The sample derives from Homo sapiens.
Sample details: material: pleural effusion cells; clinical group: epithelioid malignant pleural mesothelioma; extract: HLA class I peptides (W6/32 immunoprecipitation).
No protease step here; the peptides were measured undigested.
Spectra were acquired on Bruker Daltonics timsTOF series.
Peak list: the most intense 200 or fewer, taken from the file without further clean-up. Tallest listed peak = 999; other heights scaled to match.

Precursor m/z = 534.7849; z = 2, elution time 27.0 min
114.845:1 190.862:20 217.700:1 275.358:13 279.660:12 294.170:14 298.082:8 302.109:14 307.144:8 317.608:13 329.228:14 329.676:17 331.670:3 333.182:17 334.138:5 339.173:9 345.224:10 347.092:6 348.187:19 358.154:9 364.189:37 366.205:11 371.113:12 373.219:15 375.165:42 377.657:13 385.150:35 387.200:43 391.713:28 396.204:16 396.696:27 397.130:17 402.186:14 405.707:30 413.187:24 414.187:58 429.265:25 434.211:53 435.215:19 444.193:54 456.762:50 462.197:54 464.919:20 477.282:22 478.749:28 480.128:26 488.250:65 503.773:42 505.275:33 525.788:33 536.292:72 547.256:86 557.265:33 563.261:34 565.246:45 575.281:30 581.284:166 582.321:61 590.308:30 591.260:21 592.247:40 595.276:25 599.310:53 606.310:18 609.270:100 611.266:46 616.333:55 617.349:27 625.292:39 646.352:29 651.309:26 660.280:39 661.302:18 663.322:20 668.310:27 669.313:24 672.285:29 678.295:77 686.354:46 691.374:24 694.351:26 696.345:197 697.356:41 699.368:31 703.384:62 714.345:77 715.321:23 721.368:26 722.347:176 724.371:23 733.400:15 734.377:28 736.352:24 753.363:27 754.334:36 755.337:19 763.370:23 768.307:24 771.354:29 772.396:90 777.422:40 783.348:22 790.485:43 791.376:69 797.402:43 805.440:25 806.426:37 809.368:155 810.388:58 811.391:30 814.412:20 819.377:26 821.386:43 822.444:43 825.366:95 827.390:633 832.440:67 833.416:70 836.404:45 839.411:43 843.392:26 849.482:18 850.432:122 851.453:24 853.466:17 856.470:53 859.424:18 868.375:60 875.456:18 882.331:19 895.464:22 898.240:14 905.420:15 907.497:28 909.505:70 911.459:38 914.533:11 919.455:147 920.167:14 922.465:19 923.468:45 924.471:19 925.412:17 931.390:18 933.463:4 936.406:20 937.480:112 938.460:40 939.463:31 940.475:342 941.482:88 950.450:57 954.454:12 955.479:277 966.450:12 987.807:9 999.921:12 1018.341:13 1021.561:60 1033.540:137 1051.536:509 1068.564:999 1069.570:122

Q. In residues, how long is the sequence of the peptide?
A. Peptide length = 9 residues.

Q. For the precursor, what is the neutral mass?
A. First m/z − 1.00728, then × 2: 1067.555 Da.

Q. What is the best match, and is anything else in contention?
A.
#1 KLMDKSFSI | 0.99

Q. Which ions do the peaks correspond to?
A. 366.205: y3, 696.345: y6, 827.390: y7, 414.187: y7^2+, 940.475: y8, 373.219: b3, 488.250: b4, 616.333: b5, 703.384: b6, 850.432: b7, 937.480: b8, 348.187: y3-18, 435.215: y4-18, 809.368: y7-18, 810.388: y7-17, 922.465: y8-18, 923.468: y8-17, 599.310: b5-17, 686.354: b6-17, 832.440: b7-18, 833.416: b7-17, 919.455: b8-18, 345.224: a3, 822.444: a7, 525.788: precursor-18^2+, 1068.564: precursor, 375.165: MDK internal, 462.197: MDKS internal, 697.356: y6 isotope, 811.391: y7-17 isotope, 924.471: y8-17 isotope, 941.482: y8 isotope, 1069.570: precursor isotope

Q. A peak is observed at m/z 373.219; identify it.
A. m/z 373.219, ion b3, the first 3 residues (KLM), charge 1+.

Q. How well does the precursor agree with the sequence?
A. Taking 534.7915 as the calculated m/z, the error equals -12.4 ppm.

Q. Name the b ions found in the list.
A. b3, b4, b5, b6, b7 and b8.

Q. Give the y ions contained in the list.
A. y3, y6, y7 and y8.